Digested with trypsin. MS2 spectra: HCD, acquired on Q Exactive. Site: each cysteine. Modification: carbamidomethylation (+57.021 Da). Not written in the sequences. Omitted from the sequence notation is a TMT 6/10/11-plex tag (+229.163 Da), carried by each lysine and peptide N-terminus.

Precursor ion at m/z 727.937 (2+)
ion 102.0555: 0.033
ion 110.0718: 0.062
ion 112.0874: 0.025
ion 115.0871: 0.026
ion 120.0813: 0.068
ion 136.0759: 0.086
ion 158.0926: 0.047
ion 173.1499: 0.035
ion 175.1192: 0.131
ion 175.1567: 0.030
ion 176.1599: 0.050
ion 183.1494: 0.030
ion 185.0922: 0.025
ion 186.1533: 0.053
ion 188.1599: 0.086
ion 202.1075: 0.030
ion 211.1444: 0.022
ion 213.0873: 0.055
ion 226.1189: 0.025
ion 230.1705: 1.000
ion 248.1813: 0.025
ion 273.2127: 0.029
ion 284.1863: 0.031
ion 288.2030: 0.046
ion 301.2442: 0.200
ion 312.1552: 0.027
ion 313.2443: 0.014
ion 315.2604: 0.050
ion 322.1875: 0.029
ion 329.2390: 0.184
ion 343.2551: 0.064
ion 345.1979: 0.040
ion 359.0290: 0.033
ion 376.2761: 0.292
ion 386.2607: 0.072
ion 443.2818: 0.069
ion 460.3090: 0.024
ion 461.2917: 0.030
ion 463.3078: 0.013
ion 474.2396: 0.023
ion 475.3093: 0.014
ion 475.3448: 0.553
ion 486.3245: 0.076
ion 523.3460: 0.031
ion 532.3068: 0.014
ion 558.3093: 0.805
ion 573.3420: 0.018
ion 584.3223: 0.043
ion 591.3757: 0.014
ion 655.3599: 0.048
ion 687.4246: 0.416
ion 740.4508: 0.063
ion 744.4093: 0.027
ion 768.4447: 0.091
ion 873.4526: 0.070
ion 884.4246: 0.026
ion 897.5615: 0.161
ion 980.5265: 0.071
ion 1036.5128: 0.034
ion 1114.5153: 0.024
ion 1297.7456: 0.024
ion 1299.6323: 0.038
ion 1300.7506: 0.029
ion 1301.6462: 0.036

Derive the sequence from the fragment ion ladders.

With m/z 727.937 and charge 2+, the precursor has a neutral mass of 1453.859 Da.

Here is the y series, read from the C-terminus and starting from water plus a proton (19.018):
y1 376.2761: +357.2583 = K(+229.16)
y2 475.3448: +99.0687 = V
y4 687.4246: +212.0798 = a gap that may be D + P (this step gives no order)
y6 897.5615: +210.1369 = a gap that may be L/I + P (this step gives no order)
Last y ion to whole peptide (MH+): 557.31 = a gap of unknown composition

b series, N-terminal end first, starting from the mass of a proton (1.007):
b1 329.2390: +328.2317 = V with the terminal +229.16
b2 386.2607: +57.0217 = G
b3 443.2818: +57.0211 = G
b4 558.3093: +115.0275 = D
b5 655.3599: +97.0506 = P
b6 768.4447: +113.0848 = L/I
b8 980.5265: +212.0818 = a gap that may be D + P (this step gives no order)
Taking water and the last b ion from MH+ leaves 456.33 = a gap that may be K(+229.16) + V (this step gives no order)

What the steps support is VGGDPL(212.0818 Da)VK; they leave the rest open. I and L are not distinguished.

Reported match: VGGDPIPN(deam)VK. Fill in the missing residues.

PN(deam) weighs 212.080, for the gap of 212.0818.
Its calculated mass is 1453.855 Da, and the precursor gives 1453.859.

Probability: 0.99
Peak annotations: 376.2761 [y1 +K] | 475.3448 [y2 +V] | 687.4246 [y4 +PN(deam)] | 897.5615 [y6 +PI] | 329.2390 [b1 +V] | 386.2607 [b2 +G] | 443.2818 [b3 +G] | 558.3093 [b4 +D] | 655.3599 [b5 +P] | 768.4447 [b6 +I] | 980.5265 [b8 +PN(deam)] | 573.3420 [y3-NH3] | 301.2442 [a1] | 740.4508 [a6] | 183.1494 [int PI-CO] | 185.0922 [int DP-CO] | 211.1444 [int PI] | 213.0873 [int DP] | 312.1552 [int PN(deam)V] | 230.1705 [tag ion]